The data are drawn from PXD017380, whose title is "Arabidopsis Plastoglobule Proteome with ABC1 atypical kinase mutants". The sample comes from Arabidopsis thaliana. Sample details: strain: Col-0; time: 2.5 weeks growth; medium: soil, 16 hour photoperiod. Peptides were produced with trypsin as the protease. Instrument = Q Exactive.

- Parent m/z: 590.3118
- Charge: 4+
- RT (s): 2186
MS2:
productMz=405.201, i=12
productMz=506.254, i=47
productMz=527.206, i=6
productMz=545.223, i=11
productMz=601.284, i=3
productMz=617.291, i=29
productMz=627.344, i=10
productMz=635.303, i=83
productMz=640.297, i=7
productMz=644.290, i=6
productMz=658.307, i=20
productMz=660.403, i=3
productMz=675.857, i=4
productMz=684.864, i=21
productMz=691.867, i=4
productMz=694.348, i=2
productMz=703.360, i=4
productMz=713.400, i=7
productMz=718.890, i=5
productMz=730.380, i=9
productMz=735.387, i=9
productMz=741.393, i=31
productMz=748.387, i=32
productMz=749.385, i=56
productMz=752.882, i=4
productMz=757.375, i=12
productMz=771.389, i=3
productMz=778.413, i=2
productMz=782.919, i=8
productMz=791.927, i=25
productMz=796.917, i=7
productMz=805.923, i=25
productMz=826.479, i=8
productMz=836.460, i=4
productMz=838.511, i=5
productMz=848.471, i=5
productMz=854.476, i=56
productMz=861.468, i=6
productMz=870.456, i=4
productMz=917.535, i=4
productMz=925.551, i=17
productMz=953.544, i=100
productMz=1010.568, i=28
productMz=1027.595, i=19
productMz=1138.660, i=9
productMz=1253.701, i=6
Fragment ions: 506.254: y4, 617.291: y5-H2O, 627.344: b12 2+, 635.303: y5, 675.857: b13-H2O 2+, 684.864: b13 2+, 694.348: y12-H2O 2+, 713.400: a7, 730.380: y6-H2O, 741.393: b7, 748.387: y6, 749.385: b14 2+, 752.882: y13 2+, 796.917: b15-H2O 2+, 805.923: b15 2+, 826.479: a8, 836.460: b8-H2O, 854.476: b8, 861.468: y7, 925.551: a9, 953.544: b9, 1010.568: b10, 1138.660: b11, 1253.701: b12
Interpretation: DGGIRELLVGKDDELLETETR
Match confidence: firm
Calculated mass: 2357.2074 Da; Mass error: +4.5 ppm; Share of listed intensity explained: 77%; Bonds covered: 11 of 20; Stretches of unproven order: D1-L7, T18-R21